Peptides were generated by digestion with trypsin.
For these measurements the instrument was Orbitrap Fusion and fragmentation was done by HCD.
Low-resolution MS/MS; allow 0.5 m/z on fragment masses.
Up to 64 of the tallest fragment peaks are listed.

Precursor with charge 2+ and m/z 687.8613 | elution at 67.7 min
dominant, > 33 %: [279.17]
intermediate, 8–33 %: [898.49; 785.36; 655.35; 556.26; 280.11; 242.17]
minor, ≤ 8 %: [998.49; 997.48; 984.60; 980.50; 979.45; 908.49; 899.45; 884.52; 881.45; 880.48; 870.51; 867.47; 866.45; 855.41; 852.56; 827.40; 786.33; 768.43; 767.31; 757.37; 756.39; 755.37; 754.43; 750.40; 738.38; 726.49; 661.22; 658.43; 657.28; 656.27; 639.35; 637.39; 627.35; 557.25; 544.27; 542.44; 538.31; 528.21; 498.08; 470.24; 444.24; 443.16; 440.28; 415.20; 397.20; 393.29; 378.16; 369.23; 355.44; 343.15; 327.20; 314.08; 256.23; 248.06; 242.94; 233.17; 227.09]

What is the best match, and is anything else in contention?
IQTPTDEIVVPY (confident)

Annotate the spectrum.
242.17 -> b2 | 279.17 -> y2 | 343.15 -> b3 | 378.16 -> y3 | 440.28 -> b4 | 639.35 -> b6-NH3 | 767.31 -> b7-H2O | 785.36 -> b7 | 786.33 -> b7 13C | 880.48 -> b8-H2O | 898.49 -> b8 | 899.45 -> b8 13C | 979.45 -> b9-H2O | 997.48 -> b9 | 998.49 -> b9 13C

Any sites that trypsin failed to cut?
Zero missed sites.

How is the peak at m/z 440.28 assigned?
At m/z 440.28: b4, corresponding to the first 4 residues (IQTP), charge 1+.

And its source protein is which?
UTP--glucose-1-phosphate uridylyltransferase 1 (UGP1, P57751), residues 50 to 61 (shared; other genes: 4).

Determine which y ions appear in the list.
y2 and y3.